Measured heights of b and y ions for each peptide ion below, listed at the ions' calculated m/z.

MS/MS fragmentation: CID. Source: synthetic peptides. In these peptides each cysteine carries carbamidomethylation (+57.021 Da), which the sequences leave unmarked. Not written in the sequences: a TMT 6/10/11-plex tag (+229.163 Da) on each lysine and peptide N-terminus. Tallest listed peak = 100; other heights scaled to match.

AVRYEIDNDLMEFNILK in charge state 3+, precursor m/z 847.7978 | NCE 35
301.207 2 b1
376.276 29 y1
400.276 2 b2
424.745 4 b5^2
481.287 2 b6^2
489.360 55 y2
538.801 61 b7^2
556.377 3 b3
562.323 1 y7^2
595.822 3 b8^2
602.444 21 y3
618.865 4 y8^2
653.335 100 b9^2
676.378 1 y9^2
709.878 46 b10^2
716.487 34 y4
719.440 4 b4
733.400 6 y10^2
775.398 40 b11^2
839.919 20 b12^2
863.555 24 y5
911.977 1 y13^2
913.453 41 b13^2
961.567 8 b6
970.475 79 b14^2
992.598 18 y6
993.508 8 y14^2
1027.017 60 b15^2
1071.559 2 y15^2
1076.594 9 b7
1083.559 23 b16^2
1121.093 3 y16^2
1123.638 12 y7
1190.637 3 b8
1236.722 16 y8
1305.664 4 b9
1351.749 5 y9
1418.748 5 b10
1465.792 13 y10
1549.788 4 b11
1678.831 2 b12
1825.899 2 b13

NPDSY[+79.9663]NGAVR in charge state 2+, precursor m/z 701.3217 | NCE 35
274.187 4 y2
344.213 72 b1
345.224 15 y3
402.246 7 y4
441.266 5 b2
481.192 1 y8^2
516.289 4 y5
529.719 25 y9^2
556.293 82 b3
643.325 26 b4
759.319 3 y6
846.351 82 y7
886.355 2 b5
961.378 8 y8
1000.397 6 b6
1057.419 9 b7
1058.430 100 y9
1128.456 14 b8
1227.524 24 b9

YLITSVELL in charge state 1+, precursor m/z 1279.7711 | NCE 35
393.234 2 b1
506.318 8 b2
619.402 15 b3
720.449 10 b4
807.481 14 b5
887.545 3 y8
906.550 16 b6
1035.592 82 b7
1148.676 100 b8

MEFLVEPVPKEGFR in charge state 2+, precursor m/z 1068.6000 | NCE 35
361.211 7 b1
379.209 6 y3
490.253 28 b2
508.251 1 y4
579.845 4 y8^2
637.322 38 b3
693.901 2 y10^2
750.406 59 b4
814.978 2 b10^2
823.977 5 y12^2
849.474 48 b5
865.509 2 y5
879.499 4 b11^2
888.498 4 y13^2
908.010 1 b12^2
962.562 37 y6
978.517 64 b6
981.544 7 b13^2
1075.570 5 b7
1158.683 100 y8
1174.638 14 b8
1271.691 2 b9
1287.726 38 y9
1386.794 31 y10
1499.878 15 y11
1628.949 2 b10
1646.947 13 y12
1757.991 6 b11
1775.989 6 y13
1962.081 4 b13